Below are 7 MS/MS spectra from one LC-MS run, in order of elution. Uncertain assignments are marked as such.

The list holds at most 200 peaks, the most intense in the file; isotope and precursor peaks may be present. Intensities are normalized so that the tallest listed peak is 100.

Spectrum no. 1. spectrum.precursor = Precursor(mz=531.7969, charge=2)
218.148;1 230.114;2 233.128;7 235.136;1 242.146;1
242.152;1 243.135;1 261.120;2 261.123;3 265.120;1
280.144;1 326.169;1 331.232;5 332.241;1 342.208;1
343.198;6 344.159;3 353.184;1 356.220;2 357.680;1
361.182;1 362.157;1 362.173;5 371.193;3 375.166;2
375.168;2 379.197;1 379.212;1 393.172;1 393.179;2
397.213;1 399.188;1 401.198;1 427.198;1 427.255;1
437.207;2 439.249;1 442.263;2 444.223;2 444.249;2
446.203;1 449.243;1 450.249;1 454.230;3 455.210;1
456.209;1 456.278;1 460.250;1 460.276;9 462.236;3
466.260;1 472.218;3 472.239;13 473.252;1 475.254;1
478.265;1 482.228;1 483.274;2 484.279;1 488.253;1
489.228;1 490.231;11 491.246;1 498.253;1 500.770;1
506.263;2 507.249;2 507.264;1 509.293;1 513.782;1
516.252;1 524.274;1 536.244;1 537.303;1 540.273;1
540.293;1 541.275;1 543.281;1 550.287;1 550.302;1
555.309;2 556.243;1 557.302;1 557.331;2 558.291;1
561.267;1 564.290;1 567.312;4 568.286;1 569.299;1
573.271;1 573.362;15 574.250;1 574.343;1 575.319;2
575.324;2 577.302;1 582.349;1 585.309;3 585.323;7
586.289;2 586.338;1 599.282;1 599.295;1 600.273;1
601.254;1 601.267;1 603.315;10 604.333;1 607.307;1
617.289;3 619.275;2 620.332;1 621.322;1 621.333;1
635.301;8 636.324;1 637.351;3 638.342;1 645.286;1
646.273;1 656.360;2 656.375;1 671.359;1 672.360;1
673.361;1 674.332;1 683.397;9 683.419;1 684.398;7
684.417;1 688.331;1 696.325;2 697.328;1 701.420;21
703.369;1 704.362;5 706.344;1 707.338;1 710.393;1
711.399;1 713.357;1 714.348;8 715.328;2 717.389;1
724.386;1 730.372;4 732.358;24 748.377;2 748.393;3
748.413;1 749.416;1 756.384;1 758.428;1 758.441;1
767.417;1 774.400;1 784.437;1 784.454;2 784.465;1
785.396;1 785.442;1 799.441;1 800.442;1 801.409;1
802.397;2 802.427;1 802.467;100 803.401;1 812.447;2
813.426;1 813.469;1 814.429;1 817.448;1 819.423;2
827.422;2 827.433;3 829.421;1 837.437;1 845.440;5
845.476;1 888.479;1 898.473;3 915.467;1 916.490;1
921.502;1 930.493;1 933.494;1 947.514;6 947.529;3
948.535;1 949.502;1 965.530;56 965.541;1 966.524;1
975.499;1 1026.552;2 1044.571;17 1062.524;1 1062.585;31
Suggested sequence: LNFDLEALK (0.90)
Intensity explained: 24% | Backbone bonds with an ion: 4 of 8 | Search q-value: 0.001 | Neutral mass: 1061.579 Da
Matched peaks: y3 (331.232) | y4-H2O (442.263) | y4 (460.276) | a4 (462.236) | b4-H2O (472.218) | y8++ (475.254) | b4 (490.231) | y5 (573.362) | a5 (575.319) | b5-H2O (585.309) | b5-NH3 (586.289) | b5 (603.315) | y6-NH3 (671.359) | a6 (704.362) | b6-H2O (714.348) | b6-NH3 (715.328) | b6 (732.358) | y7-H2O (817.448) | b8-H2O (898.473) | y8 (949.502) | prec (1062.585)

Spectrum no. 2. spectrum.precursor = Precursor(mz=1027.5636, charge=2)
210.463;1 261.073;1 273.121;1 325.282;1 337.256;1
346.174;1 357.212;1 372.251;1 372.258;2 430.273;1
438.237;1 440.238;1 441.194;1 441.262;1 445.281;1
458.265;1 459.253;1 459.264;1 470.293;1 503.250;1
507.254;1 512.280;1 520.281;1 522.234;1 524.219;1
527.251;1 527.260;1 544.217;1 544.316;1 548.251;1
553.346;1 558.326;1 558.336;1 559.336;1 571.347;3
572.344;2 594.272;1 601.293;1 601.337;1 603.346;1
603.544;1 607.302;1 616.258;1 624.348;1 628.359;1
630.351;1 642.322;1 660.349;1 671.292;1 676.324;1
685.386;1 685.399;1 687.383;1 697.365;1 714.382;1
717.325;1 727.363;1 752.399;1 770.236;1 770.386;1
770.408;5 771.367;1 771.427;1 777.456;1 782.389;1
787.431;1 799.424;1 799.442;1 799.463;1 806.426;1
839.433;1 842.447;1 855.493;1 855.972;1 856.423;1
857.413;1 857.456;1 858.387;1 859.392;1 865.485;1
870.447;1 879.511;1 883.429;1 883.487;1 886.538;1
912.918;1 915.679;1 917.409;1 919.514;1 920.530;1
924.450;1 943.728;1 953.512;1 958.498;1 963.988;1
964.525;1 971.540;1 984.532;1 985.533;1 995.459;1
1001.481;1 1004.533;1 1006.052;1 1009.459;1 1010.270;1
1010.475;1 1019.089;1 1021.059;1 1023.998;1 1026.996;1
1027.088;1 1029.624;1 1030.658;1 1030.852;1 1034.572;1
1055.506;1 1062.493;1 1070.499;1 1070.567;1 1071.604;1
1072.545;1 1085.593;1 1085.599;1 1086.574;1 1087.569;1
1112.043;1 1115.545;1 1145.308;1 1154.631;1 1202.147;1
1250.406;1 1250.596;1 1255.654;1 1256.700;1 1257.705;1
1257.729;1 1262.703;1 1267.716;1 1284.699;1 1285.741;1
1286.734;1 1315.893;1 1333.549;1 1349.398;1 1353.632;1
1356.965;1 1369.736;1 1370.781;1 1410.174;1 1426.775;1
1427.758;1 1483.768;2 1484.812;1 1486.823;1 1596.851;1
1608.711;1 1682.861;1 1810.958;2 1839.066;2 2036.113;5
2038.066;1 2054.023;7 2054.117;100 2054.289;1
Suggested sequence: TDKLIGGNAVTTIPDADKPK (0.90)
Intensity explained: 65% | Backbone bonds with an ion: 14 of 19 | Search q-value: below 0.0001 | Neutral mass: 2053.113 Da
Matched peaks: y3 (372.258) | b4 (458.265) | b4 M+1 (459.264) | b5-H2O (553.346) | y5 (558.326) | b5 (571.347) | b6 (628.359) | b7 (685.386) | y7-H2O (752.399) | y7 (770.408) | b8 (799.442) | y17++ (855.493) | y8-H2O (865.485) | y8 (883.487) | y18++ (919.514) | y9 (984.532) | y9 M+1 (985.533) | b11 (1070.567) | y10 (1085.599) | b13-NH3 (1267.716) | b13 (1284.699) | y13 (1369.736) | y14 (1426.775) | y15 (1483.768) | y16 (1596.851) | b17 (1682.861) | b18 (1810.958) | prec (2054.117)

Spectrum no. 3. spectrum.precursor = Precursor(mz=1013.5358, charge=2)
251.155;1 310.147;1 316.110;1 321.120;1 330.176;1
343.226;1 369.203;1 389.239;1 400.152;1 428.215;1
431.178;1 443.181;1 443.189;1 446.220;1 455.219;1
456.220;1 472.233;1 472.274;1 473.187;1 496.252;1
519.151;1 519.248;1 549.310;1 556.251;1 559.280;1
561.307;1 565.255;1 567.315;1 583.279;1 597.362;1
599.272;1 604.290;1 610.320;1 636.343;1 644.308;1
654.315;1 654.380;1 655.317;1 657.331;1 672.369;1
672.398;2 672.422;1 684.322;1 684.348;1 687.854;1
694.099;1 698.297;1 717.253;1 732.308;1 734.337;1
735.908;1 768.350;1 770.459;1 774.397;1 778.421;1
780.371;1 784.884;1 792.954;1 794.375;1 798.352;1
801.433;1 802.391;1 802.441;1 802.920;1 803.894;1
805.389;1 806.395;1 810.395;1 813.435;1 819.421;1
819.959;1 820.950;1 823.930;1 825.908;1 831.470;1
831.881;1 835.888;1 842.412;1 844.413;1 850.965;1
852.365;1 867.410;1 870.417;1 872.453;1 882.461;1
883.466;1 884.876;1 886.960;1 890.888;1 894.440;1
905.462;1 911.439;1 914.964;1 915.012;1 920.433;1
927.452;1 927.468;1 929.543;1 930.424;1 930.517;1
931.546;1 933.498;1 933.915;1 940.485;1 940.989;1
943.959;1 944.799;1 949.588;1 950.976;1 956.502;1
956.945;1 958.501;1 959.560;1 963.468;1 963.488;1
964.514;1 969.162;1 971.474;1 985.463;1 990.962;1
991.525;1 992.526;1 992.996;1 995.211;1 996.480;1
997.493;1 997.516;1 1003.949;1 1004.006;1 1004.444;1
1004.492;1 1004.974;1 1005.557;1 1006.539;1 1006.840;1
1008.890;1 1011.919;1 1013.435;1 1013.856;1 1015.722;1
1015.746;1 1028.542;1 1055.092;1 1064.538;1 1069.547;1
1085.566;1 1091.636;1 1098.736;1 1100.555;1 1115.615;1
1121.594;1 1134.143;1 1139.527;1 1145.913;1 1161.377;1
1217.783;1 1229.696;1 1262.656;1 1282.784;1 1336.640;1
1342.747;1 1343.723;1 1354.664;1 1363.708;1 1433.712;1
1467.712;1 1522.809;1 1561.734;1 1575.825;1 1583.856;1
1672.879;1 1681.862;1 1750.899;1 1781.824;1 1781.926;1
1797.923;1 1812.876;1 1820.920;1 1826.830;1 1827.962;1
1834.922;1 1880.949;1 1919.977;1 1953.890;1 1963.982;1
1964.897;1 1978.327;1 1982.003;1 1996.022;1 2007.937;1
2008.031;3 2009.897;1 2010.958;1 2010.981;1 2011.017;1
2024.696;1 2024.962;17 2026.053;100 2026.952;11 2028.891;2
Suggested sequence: TPEDLQNIWKEPSVIEK (0.60)
Neutral mass: 2025.057 Da
Matched peaks: y3 (389.239) | b4 (443.181) | y9-H2O++ (549.310) | b5 (556.251) | y6-H2O (654.380) | y6 (672.398) | b6 (684.322) | y12++ (735.908) | b7 (798.352) | y7 (801.433) | b14-H2O++ (810.395) | b14++ (819.421) | y15-H2O++ (905.462) | b8 (911.439) | y8 (929.543) | b16++ (940.485) | b16++ M+1 (940.989) | y9 (1115.615) | b11-H2O (1336.640) | y11 (1342.747) | b11 (1354.664) | b12-H2O (1433.712) | y13 (1583.856) | y14-NH3 (1681.862) | b15 (1750.899) | y15 (1827.962) | prec (2026.053)

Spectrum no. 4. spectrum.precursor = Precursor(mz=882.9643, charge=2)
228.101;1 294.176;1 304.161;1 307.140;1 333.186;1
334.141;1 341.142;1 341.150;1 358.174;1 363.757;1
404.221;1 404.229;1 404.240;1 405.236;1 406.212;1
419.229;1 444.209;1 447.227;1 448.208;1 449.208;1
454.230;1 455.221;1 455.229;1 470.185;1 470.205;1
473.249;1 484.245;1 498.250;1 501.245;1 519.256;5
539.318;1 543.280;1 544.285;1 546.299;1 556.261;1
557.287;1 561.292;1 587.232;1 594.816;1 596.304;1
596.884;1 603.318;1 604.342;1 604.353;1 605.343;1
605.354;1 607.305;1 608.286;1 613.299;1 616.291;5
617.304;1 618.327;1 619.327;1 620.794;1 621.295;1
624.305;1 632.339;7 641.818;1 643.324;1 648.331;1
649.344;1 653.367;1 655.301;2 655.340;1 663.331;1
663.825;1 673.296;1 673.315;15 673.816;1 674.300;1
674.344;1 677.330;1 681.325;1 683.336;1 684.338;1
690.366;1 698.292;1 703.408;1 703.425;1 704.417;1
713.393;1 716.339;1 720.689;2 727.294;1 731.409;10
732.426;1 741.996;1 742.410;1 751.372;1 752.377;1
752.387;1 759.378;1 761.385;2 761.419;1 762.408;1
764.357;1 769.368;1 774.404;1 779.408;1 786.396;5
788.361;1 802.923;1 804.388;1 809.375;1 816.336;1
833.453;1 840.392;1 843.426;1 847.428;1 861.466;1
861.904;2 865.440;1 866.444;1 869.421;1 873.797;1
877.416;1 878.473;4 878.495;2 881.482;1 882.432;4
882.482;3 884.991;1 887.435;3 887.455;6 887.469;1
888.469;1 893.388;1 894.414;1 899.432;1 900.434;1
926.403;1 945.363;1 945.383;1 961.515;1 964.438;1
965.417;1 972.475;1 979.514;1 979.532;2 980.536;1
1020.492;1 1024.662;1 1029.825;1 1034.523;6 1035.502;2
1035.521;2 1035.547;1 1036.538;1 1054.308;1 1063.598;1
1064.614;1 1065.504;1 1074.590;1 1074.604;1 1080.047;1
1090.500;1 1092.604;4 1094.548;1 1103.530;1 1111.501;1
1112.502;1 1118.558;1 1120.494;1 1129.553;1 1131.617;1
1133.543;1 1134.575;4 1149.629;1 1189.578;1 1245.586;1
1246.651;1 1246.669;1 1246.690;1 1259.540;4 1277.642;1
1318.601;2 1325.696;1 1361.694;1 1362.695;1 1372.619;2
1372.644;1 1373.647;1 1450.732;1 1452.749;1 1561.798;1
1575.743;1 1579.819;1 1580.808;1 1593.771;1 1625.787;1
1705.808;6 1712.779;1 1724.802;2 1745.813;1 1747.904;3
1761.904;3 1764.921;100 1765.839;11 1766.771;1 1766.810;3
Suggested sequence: GKFADIVFTIGPADEGK (0.99)
Intensity explained: 55% | Backbone bonds with an ion: 13 of 16 | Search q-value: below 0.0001 | Neutral mass: 1763.914 Da
Matched peaks: b3 (333.186) | FAD internal (334.141) | b4 (404.229) | FTIG internal (419.229) | FADI internal (447.227) | y4 (448.208) | PADEG internal (470.185) | b5-H2O (501.245) | b5 (519.256) | a6 (604.342) | a6 M+1 (605.343) | y6 (616.291) | b6 (632.339) | y7-H2O (655.301) | y7 (673.315) | b7-H2O (713.393) | b7 (731.409) | y8-NH3 (769.368) | y8 (786.396) | b8-NH3 (861.466) | y9-H2O (869.421) | b8 (878.473) | y9 (887.455) | b9-H2O (961.515) | b9 (979.532) | b9 M+1 (980.536) | y10 (1034.523) | y10 M+1 (1035.521) | a10 (1064.614) | b10-H2O (1074.590) | b10 (1092.604) | b11-H2O (1131.617) | b11 (1149.629) | y12 (1246.669) | b12 (1246.690) | y13 (1361.694) | y13 M+1 (1362.695) | b15 (1561.798) | y15 (1579.819) | prec (1764.921)

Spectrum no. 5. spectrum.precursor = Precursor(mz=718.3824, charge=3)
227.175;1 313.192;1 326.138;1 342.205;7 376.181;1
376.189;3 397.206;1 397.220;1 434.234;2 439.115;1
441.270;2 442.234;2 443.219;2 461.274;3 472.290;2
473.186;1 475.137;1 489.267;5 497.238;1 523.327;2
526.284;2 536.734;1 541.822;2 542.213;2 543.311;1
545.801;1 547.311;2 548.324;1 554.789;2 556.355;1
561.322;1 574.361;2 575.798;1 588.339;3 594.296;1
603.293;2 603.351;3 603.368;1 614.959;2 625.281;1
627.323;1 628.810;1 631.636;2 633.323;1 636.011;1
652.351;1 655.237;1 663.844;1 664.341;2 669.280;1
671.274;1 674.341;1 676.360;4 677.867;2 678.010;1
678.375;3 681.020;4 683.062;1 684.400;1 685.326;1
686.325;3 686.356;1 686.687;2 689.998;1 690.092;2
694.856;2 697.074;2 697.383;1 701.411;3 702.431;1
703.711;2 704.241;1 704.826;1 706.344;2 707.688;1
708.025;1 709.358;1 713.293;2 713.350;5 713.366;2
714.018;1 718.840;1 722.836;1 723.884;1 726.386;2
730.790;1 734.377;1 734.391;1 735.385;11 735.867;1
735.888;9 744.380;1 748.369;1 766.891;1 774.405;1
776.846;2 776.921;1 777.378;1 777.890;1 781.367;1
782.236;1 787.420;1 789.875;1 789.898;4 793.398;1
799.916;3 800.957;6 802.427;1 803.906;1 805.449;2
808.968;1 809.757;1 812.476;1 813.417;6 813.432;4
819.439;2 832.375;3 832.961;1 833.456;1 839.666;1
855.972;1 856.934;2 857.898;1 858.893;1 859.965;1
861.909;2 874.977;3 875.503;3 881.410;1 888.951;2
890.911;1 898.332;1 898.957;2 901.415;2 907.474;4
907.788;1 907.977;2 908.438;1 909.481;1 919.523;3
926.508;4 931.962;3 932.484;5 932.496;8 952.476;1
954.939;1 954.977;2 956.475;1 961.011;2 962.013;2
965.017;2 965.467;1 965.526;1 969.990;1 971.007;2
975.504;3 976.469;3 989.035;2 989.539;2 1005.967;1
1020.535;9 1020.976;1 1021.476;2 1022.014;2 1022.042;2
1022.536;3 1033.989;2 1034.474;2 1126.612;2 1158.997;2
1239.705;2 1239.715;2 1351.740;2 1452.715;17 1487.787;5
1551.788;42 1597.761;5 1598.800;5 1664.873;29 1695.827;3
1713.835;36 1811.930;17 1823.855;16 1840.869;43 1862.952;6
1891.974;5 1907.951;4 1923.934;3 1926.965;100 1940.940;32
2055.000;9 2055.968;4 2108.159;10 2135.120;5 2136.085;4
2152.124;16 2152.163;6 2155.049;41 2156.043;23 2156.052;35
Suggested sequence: ILDFLVENTRM(ox)PFTEIAK (0.90)
Intensity explained: 29% | Backbone bonds with an ion: 10 of 17 | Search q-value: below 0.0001 | Neutral mass: 2152.125 Da
Matched peaks: b2 (227.175) | b3 (342.205) | LDF internal (376.189) | a4 (461.274) | b4 (489.267) | y5-H2O (543.311) | y9++ (554.789) | y5 (561.322) | b6 (701.411) | y7 (805.449) | b8-H2O (926.508) | y8 (952.476) | y16-H2O++ (954.977) | y17++ (1020.535) | y12 (1452.715) | y13-CH4SO (1487.787) | y13 (1551.788) | y14 (1664.873) | y15 (1811.930) | y16 (1926.965)

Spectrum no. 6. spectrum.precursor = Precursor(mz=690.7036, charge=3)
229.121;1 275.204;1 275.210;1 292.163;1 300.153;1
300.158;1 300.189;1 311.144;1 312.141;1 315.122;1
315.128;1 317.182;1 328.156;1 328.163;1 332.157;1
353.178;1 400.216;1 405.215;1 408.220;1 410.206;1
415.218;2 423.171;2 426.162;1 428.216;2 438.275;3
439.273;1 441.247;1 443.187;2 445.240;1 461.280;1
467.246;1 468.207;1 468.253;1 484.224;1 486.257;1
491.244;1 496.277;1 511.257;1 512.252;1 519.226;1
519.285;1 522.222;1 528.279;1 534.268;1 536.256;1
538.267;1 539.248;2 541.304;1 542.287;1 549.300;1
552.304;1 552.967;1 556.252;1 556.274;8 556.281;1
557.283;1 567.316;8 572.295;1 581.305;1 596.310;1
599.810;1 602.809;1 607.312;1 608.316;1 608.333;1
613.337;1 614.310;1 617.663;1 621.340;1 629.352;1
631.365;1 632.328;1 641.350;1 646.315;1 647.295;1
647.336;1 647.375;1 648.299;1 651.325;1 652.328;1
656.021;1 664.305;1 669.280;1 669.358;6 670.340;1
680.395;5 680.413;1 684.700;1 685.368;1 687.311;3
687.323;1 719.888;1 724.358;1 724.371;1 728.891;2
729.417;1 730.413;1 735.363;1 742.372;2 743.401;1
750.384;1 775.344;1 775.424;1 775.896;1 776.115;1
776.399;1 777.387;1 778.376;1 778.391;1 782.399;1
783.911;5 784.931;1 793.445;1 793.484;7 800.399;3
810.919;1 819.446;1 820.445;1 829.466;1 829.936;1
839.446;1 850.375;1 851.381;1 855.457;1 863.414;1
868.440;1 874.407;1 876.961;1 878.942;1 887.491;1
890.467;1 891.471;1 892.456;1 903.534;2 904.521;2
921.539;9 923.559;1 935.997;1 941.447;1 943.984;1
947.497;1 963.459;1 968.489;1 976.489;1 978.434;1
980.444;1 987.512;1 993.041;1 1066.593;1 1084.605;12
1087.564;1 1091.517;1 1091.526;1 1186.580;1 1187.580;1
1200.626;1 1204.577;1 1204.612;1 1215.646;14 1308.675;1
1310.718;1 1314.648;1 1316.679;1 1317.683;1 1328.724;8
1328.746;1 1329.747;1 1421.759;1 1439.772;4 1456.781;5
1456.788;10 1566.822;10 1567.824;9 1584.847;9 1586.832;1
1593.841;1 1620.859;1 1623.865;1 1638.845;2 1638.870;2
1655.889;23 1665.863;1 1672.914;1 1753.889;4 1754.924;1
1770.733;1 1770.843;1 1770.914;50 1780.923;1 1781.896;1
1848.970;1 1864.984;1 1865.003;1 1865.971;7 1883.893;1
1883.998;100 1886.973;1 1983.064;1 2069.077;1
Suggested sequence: SVIDAQQLMYQLLEYKK (0.99)
Intensity explained: 74% | Backbone bonds with an ion: 15 of 16 | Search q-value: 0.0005 | Neutral mass: 2069.089 Da
Matched peaks: y2 (275.210) | IDA internal (300.153) | b3 (300.189) | DAQ internal (315.128) | AQQ internal (328.163) | YQL internal (405.215) | b4 (415.218) | MYQ internal (423.171) | IDAQ internal (428.216) | y3 (438.275) | AQQL internal (441.247) | DAQQ internal (443.187) | y7++ (461.280) | b5 (486.257) | LLEY internal (519.285) | QLMY internal (536.256) | y4-H2O (549.300) | y4 (567.316) | b6-H2O (596.310) | y9-NH3++ (599.810) | y9++ (608.333) | b6 (614.310) | y5 (680.395) | prec-H2O+++ (684.700) | y11-H2O++ (719.888) | b7-H2O (724.358) | y11++ (728.891) | b7 (742.372) | y12-H2O++ (783.911) | y6 (793.484) | y13-H2O++ (819.446) | b8 (855.457) | y14-H2O++ (876.961) | y7-H2O (903.534) | y7-NH3 (904.521) | y7 (921.539) | b9-H2O (968.489) | y8-H2O (1066.593) | y8 (1084.605) | y9 (1215.646) | y10-H2O (1310.718) | y10 (1328.724) | y11-NH3 (1439.772) | y11 (1456.788) | y12-H2O (1566.822) | y12-H2O M+1 (1567.824) | y12 (1584.847) | y13-NH3 (1638.845) | y13 (1655.889) | y14-NH3 (1753.889) | y14 (1770.914) | y15-H2O (1865.971) | y15 (1883.998) | y16 (1983.064)

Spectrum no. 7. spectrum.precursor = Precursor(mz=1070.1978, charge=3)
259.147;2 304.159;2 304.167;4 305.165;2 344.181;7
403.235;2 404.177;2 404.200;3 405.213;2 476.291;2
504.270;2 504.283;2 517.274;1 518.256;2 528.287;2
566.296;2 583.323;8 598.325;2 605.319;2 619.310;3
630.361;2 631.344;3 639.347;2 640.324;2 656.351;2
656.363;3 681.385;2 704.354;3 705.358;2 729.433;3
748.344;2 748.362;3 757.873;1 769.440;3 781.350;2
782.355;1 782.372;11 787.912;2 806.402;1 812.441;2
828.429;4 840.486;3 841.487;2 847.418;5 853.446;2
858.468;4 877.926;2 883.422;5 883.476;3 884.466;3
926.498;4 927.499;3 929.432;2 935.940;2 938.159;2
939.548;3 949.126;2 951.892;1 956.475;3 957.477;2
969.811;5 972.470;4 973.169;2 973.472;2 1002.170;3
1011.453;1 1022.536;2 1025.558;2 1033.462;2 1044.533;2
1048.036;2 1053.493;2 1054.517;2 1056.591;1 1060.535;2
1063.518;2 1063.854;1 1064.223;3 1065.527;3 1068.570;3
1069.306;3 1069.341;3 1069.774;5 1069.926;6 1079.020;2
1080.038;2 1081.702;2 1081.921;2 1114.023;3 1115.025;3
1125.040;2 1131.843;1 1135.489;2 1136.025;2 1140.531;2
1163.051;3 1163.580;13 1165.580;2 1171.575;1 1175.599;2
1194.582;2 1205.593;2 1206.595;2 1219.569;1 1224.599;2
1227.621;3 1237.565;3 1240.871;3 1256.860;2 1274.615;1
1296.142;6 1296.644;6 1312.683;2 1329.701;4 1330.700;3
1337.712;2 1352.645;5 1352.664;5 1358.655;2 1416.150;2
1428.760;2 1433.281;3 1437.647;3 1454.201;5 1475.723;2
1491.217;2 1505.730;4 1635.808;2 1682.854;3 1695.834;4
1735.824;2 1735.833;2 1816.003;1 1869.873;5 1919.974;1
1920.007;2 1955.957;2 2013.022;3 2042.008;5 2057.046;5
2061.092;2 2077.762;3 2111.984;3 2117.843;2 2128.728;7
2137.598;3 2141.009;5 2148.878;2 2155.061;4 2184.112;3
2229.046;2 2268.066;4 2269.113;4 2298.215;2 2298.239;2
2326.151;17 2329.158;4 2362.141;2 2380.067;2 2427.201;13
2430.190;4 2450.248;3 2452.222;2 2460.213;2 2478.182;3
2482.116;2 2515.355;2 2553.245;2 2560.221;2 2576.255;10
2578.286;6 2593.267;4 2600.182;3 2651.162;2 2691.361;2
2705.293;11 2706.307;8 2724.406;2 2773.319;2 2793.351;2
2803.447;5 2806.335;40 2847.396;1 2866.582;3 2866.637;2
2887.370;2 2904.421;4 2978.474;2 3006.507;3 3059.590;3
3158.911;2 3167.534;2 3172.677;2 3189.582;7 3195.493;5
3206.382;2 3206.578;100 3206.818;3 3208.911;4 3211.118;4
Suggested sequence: GFVVTDYTGINEMVDHGMGDLQQVSALALK (0.90)
Intensity explained: 19% | Backbone bonds with an ion: 10 of 29 | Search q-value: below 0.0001 | Neutral mass: 3207.572 Da
Matched peaks: b3 (304.167) | b4 (403.235) | b5 (504.283) | b6 (619.310) | b7 (782.372) | b8 (883.422) | y28+++ (1002.170) | y22++ (1163.580) | y23-NH3++ (1205.593) | y16 (1682.854) | y19 (2042.008) | y22 (2326.151) | b22 (2380.067) | y23 (2427.201) | y25 (2705.293) | y25 M+1 (2706.307) | y26 (2806.335)

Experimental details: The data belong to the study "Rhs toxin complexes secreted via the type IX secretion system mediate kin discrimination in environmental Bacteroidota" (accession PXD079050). The sample under study is from Chryseobacterium nematophagum. Sample details: material: culture supernatant (secreted proteins); time: overnight culture; extract: TCA precipitation. Peptides were produced with trypsin as the protease. Recorded on timsTOF HT.